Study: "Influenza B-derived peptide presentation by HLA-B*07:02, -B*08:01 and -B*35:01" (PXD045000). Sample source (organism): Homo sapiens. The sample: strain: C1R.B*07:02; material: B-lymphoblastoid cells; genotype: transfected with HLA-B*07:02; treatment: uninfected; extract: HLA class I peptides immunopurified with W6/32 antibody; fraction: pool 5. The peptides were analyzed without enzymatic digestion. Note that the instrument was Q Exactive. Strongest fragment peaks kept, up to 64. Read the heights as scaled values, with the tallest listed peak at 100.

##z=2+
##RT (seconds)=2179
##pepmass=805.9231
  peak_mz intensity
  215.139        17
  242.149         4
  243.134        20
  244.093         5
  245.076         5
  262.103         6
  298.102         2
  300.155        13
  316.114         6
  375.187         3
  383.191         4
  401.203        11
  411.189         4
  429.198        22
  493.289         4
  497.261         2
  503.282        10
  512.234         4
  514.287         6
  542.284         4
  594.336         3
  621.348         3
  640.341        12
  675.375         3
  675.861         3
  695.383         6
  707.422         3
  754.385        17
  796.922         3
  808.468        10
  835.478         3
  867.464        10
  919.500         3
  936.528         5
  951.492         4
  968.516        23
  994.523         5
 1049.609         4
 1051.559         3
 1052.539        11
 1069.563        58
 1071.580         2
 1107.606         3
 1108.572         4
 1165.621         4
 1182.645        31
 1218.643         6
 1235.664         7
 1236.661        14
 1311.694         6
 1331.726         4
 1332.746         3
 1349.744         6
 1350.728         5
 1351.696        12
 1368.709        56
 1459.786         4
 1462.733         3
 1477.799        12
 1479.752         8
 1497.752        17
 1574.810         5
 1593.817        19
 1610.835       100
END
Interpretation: LEGEITTLNHKLQD
Posterior probability: 0.99
Modifications: none
Molecular formula: C69H115N19O25
Monoisotopic mass: 1609.8312 Da
Backbone bonds with an ion: 13 of 13
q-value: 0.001
Precursor neutral mass: 1609.832 Da
Order not fixed by the main ion series: none
Peak labels:
y2: 262.103
y3: 375.187
y4: 503.282
y5: 640.341
y6: 754.385
y7: 867.464
y8: 968.516
y9: 1069.563
y10: 1182.645
y11: 1311.694
y12: 1368.709
y13: 1497.752
b2: 243.134
b3: 300.155
b4: 429.198
b5: 542.284
b10: 1108.572
b11: 1236.661
b12: 1349.744
b12²⁺: 675.375
b13: 1477.799
y2-H2O: 244.093
y2-NH3: 245.076
y8-NH3: 951.492
y9-H2O: 1051.559
y9-NH3: 1052.539
y10-NH3: 1165.621
y12-NH3: 1351.696
y13-H2O: 1479.752
b4-H2O: 411.189
b11-H2O: 1218.643
b12-H2O: 1331.726
b13-H2O: 1459.786
a2: 215.139
a4: 401.203
a5: 514.287
precursor-H2O²⁺: 796.922
precursor: 1610.835
internal LQ: 242.149
internal EGE-H2O: 298.102
internal EGE: 316.114
internal LNHK: 493.289